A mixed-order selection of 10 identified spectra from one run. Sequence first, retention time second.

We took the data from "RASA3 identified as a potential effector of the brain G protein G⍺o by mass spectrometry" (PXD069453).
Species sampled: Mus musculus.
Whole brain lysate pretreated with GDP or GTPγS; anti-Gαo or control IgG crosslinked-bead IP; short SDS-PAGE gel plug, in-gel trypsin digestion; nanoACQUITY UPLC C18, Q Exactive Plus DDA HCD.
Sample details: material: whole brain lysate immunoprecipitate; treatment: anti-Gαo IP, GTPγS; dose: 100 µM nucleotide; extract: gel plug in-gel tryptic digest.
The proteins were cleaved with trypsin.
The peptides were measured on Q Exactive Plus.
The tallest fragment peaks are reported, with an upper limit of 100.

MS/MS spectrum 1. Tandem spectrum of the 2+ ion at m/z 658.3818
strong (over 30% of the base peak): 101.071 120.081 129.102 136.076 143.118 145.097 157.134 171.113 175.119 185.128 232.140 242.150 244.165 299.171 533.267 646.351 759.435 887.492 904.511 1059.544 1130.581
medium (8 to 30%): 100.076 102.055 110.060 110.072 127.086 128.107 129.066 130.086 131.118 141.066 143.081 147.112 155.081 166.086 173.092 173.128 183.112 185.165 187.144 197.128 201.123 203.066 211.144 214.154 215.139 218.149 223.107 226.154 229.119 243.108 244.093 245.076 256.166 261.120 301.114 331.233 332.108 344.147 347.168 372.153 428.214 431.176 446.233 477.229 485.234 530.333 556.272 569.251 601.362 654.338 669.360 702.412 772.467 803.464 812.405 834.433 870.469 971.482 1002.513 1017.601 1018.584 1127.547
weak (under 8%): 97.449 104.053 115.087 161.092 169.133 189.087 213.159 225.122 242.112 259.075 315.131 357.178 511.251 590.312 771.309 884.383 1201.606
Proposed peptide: GLQITTTAAQIAK
Certainty: firm
Other contenders: none found
Ions assigned: 101.071 [immonium Q]; 129.102 [y1-H2O]; 130.086 [y1-NH3]; 143.118 [a2]; 147.112 [y1]; 171.113 [b2]; 201.123 [y2-NH3]; 218.149 [y2]; 299.171 [b3]; 331.233 [y3]; 530.333 [y5]; 601.362 [y6]; 702.412 [y7]; 803.464 [y8]; 887.492 [y9-NH3]; 904.511 [y9]; 1017.601 [y10]
Recorded at 93.2 min

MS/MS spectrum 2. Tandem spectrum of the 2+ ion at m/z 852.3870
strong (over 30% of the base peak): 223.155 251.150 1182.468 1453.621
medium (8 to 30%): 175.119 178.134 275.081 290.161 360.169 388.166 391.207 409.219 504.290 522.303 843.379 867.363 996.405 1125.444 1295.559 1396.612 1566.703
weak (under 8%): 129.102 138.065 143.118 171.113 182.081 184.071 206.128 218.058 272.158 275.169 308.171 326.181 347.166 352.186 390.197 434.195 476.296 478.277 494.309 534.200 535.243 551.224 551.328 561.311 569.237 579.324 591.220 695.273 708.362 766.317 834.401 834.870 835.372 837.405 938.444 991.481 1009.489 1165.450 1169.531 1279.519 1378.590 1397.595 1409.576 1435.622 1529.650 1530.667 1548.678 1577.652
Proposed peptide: HLGTLGEETAC(cam)TSGDR
Certainty: firm
Other contenders: none found
Ions assigned: 143.118 [int. LG-CO]; 171.113 [int. LG]; 175.119 [y1]; 223.155 [a2]; 251.150 [b2]; 272.158 [int. LGT]; 290.161 [b3-H2O]; 308.171 [b3]; 347.166 [y3]; 391.207 [b4-H2O]; 409.219 [b4]; 434.195 [y4]; 494.309 [a5]; 504.290 [b5-H2O]; 522.303 [b5]; 535.243 [y5]; 551.328 [a6]; 561.311 [b6-H2O]; 579.324 [b6]; 695.273 [y6]; 708.362 [b7]; 766.317 [y7]; 837.405 [b8]; 843.379 [precursor-H2O²⁺]; 867.363 [y8]; 938.444 [b9]; 991.481 [b10-H2O]; 996.405 [y9]; 1009.489 [b10]; 1125.444 [y10]; 1165.450 [y11-NH3]; 1169.531 [b11]; 1182.468 [y11]; 1295.559 [y12]; 1378.590 [y13-H2O]; 1396.612 [y13]; 1435.622 [y14-H2O]; 1453.621 [y14]; 1529.650 [b15]; 1530.667 [b15 13C]; 1548.678 [y15-H2O]; 1566.703 [y15]
Recorded at 52.1 min

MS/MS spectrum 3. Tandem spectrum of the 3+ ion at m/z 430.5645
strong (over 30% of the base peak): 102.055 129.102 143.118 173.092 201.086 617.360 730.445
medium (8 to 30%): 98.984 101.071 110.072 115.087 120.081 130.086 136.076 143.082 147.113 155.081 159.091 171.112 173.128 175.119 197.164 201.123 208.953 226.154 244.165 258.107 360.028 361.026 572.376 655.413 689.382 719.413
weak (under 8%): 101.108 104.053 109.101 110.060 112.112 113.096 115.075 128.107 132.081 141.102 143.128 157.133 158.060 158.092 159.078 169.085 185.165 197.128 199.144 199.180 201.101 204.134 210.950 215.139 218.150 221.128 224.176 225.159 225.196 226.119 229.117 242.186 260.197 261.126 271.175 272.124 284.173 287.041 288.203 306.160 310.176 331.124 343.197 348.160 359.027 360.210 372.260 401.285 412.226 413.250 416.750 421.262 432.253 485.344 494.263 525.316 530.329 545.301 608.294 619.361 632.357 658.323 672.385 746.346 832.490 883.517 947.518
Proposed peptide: AEAADLM(ox)SLKPK
Certainty: firm
Other contenders: none found
Ions assigned: 101.108 [immonium K]; 102.055 [immonium E]; 104.053 [immonium M]; 129.102 [y1-H2O]; 130.086 [y1-NH3]; 147.113 [y1]; 173.092 [a2]; 201.086 [b2]; 226.154 [y2-H2O]; 244.165 [y2]; 258.107 [int. AAD]; 272.124 [b3]; 348.160 [int. LM(ox)S]; 360.210 [y6²⁺]; 372.260 [y3]; 416.750 [y7²⁺]; 485.344 [y4]; 545.301 [y10²⁺]; 572.376 [y5]; 655.413 [y6-CH4SO]; 719.413 [y6]; 832.490 [y7]; 883.517 [y8-CH4SO]; 947.518 [y8]
Recorded at 61.9 min

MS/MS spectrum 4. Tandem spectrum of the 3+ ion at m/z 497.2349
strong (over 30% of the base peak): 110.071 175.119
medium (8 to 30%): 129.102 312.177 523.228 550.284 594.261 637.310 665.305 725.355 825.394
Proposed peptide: HQEQAATSSTHHR
Certainty: firm
Other contenders: none found
Ions assigned: 110.071 [immonium H]; 175.119 [y1]; 312.177 [y2]; 523.228 [b4]; 550.284 [y4]; 594.261 [b5]; 637.310 [y5]; 665.305 [b6]; 825.394 [y7]
Recorded at 10.2 min

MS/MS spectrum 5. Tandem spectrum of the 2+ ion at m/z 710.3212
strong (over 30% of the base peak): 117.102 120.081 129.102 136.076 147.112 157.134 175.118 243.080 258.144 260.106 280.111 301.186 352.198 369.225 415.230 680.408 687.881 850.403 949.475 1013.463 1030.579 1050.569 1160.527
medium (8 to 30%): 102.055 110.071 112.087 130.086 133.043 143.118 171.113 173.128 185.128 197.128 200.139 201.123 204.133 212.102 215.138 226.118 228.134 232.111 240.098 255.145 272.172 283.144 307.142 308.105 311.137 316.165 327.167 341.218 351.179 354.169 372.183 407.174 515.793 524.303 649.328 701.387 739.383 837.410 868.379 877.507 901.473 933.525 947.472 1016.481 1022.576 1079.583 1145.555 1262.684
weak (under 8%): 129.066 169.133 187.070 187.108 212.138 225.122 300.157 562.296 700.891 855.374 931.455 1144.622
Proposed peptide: VC(cam)FYSNSFNPGK
Certainty: firm
Other contenders: none found
Ions assigned: 120.081 [immonium F]; 129.102 [y1-H2O]; 130.086 [y1-NH3]; 133.043 [immonium C(cam)]; 136.076 [immonium Y]; 147.112 [y1]; 187.108 [y2-NH3]; 204.133 [y2]; 232.111 [a2]; 260.106 [b2]; 301.186 [y3]; 316.165 [y6-H2O²⁺]; 407.174 [b3]; 415.230 [y4]; 562.296 [y5]; 649.328 [y6]; 850.403 [y8]; 1013.463 [y9]; 1160.527 [y10]
Recorded at 92.8 min

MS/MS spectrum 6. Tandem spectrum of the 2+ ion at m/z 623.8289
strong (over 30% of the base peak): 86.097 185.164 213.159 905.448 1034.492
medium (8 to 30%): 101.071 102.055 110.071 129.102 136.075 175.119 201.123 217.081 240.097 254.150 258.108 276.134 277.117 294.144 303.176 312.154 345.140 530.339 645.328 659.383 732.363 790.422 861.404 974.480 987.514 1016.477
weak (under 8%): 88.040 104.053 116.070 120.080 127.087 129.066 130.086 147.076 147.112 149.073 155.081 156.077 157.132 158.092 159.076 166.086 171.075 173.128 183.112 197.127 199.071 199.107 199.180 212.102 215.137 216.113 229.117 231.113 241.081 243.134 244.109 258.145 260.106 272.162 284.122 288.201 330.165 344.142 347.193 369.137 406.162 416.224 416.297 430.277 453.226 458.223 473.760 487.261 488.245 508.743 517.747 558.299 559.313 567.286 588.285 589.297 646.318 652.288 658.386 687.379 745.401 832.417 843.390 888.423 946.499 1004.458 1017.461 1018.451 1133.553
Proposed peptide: LVEDMENKIR
Certainty: firm
Other contenders: none found
Ions assigned: 86.097 [immonium L/I]; 88.040 [immonium D]; 102.055 [immonium E]; 104.053 [immonium M]; 158.092 [y1-NH3]; 175.119 [y1]; 185.164 [a2]; 201.123 [int. VE-CO]; 213.159 [b2]; 229.117 [int. VE]; 288.201 [y2]; 344.142 [int. VED]; 416.297 [y3]; 453.226 [y7²⁺]; 508.743 [y8-H2O²⁺]; 517.747 [y8²⁺]; 530.339 [y4]; 567.286 [y9²⁺]; 659.383 [y5]; 790.422 [y6]; 888.423 [y7-NH3]; 905.448 [y7]; 1016.477 [y8-H2O]; 1017.461 [y8-NH3]; 1034.492 [y8]; 1133.553 [y9]
Recorded at 63.1 min

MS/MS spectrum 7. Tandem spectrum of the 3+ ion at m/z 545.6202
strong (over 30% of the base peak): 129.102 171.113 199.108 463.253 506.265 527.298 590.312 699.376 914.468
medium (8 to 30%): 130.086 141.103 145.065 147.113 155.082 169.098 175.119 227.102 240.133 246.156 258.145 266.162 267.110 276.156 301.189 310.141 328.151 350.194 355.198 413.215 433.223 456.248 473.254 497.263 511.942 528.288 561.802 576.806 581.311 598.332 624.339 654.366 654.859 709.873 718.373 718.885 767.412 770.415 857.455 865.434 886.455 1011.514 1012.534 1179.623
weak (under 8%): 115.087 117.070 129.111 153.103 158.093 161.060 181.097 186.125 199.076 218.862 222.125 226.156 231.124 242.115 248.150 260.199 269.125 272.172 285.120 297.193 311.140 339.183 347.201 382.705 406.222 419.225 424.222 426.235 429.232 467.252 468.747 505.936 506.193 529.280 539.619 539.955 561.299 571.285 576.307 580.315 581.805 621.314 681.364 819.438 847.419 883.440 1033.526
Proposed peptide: TPEKPAPGSATGKHEK
Certainty: firm
Other contenders: none found
Ions assigned: 129.102 [y1-H2O]; 130.086 [y1-NH3]; 141.103 [int. PA-CO]; 147.113 [y1]; 155.082 [int. PG]; 169.098 [int. PA]; 171.113 [a2]; 181.097 [b2-H2O]; 186.125 [int. GK]; 199.108 [b2]; 226.156 [int. KP]; 227.102 [int. PE]; 242.115 [int. PGS]; 258.145 [y2-H2O]; 266.162 [int. KH]; 267.110 [int. HE]; 276.156 [y2]; 297.193 [int. KPA]; 310.141 [b3-H2O]; 328.151 [b3]; 350.194 [y6²⁺]; 355.198 [int. PEK]; 413.215 [y3]; 424.222 [b9-H2O²⁺]; 426.235 [int. EKPA]; 429.232 [y8²⁺]; 433.223 [b9²⁺]; 456.248 [b4]; 468.747 [b10²⁺]; 497.263 [y10-H2O²⁺]; 506.265 [y10²⁺]; 511.942 [y15³⁺]; 539.619 [precursor-H2O³⁺]; 539.955 [precursor-NH3³⁺]; 580.315 [y5-H2O]; 581.311 [y5-NH3]; 581.805 [y12-NH3²⁺]; 590.312 [y12²⁺]; 598.332 [y5]; 624.339 [b6]; 654.366 [y13²⁺]; 681.364 [y6-H2O]; 699.376 [y6]; 709.873 [y14-H2O²⁺]; 718.885 [y14²⁺]; 767.412 [y15²⁺]; 770.415 [y7]; 847.419 [b9-H2O]; 857.455 [y8]; 865.434 [b9]; 914.468 [y9]; 1011.514 [y10]; 1179.623 [y12]
Recorded at 18.9 min

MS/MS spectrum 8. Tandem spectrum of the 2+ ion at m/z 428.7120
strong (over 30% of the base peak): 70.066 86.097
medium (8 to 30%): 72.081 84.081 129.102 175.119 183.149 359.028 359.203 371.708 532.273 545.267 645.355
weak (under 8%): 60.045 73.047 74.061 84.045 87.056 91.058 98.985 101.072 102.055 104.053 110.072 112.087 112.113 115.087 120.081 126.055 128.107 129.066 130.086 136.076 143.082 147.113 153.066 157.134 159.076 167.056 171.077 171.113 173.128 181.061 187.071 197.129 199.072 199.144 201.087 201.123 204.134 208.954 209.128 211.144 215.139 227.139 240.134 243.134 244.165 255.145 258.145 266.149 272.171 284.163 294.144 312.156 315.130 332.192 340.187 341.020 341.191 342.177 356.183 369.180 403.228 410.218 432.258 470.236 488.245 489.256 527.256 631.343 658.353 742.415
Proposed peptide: (pyro)-QSLGESPR
Certainty: firm
Other contenders: none found
Ions assigned: 60.045 [immonium S]; 70.066 [immonium P]; 84.045 [a1]; 86.097 [immonium L/I]; 101.072 [immonium Q]; 102.055 [immonium E]; 112.087 [immonium R-NH3]; 159.076 [int. GE-CO]; 171.077 [a2]; 171.113 [int. LG]; 173.128 [int. SL-CO]; 175.119 [y1]; 181.061 [b2-H2O]; 187.071 [int. GE]; 199.072 [b2]; 201.123 [int. SL]; 240.134 [int. SLG-H2O]; 255.145 [y2-NH3]; 258.145 [int. SLG]; 272.171 [y2]; 284.163 [a3]; 294.144 [b3-H2O]; 312.156 [b3]; 341.191 [y3-H2O]; 342.177 [y3-NH3]; 359.203 [y3]; 369.180 [b4]; 470.236 [y4-H2O]; 488.245 [y4]; 527.256 [y5-H2O]; 545.267 [y5]; 658.353 [y6]
Recorded at 47.2 min

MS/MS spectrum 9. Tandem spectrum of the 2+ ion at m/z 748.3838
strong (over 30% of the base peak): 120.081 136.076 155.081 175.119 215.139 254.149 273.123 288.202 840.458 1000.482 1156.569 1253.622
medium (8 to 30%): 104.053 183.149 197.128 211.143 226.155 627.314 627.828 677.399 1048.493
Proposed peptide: EIPGVC(cam)YFLELR
Certainty: firm
Other contenders: none found
Ions assigned: 120.081 [immonium F]; 136.076 [immonium Y]; 155.081 [int. PG]; 175.119 [y1]; 183.149 [int. IP-CO]; 211.143 [int. IP]; 215.139 [a2]; 254.149 [int. PGV]; 288.202 [y2]; 627.314 [y10²⁺]; 677.399 [y5]; 840.458 [y6]; 1000.482 [y7]; 1156.569 [y9]; 1253.622 [y10]
Recorded at 159.3 min

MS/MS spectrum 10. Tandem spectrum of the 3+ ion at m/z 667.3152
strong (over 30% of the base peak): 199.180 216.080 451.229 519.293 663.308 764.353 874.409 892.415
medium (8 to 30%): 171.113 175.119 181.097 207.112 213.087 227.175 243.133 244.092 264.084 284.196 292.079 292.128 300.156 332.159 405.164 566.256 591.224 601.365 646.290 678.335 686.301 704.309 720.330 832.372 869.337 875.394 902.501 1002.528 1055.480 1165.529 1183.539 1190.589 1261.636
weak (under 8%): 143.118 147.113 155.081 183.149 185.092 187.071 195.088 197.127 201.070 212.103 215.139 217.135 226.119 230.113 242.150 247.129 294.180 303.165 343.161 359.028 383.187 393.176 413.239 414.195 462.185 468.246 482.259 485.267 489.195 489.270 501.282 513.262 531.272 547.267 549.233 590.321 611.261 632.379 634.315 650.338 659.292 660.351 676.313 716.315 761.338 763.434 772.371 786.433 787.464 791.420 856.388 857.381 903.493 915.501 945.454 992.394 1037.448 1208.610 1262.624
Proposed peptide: C(cam)MLGEILGAYQTPDFER
Certainty: firm
Other contenders: none found
Ions assigned: 143.118 [int. LG-CO]; 171.113 [int. LG]; 175.119 [y1]; 185.092 [int. PD-CO]; 187.071 [int. GE]; 199.180 [int. IL-CO]; 212.103 [int. QT-H2O]; 213.087 [int. PD]; 215.139 [int. EI-CO]; 226.119 [y3²⁺]; 227.175 [int. IL]; 230.113 [int. QT]; 242.150 [int. LGA]; 243.133 [int. EI]; 264.084 [a2]; 284.196 [int. ILG]; 292.079 [b2]; 292.128 [int. YQ]; 300.156 [int. LGE]; 332.159 [y5²⁺]; 393.176 [int. YQT]; 405.164 [b3]; 413.239 [int. LGEI]; 451.229 [y3]; 462.185 [b4]; 489.195 [int. PDFE]; 549.233 [y4-NH3]; 566.256 [y4]; 591.224 [b5]; 646.290 [y5-NH3]; 663.308 [y5]; 676.313 [a6]; 686.301 [b6-H2O]; 704.309 [b6]; 764.353 [y6]; 874.409 [b8]; 875.394 [y7-NH3]; 892.415 [y7]; 945.454 [b9]; 1055.480 [y8]; 1165.529 [y10-H2O]; 1183.539 [y10]
Recorded at 156.0 min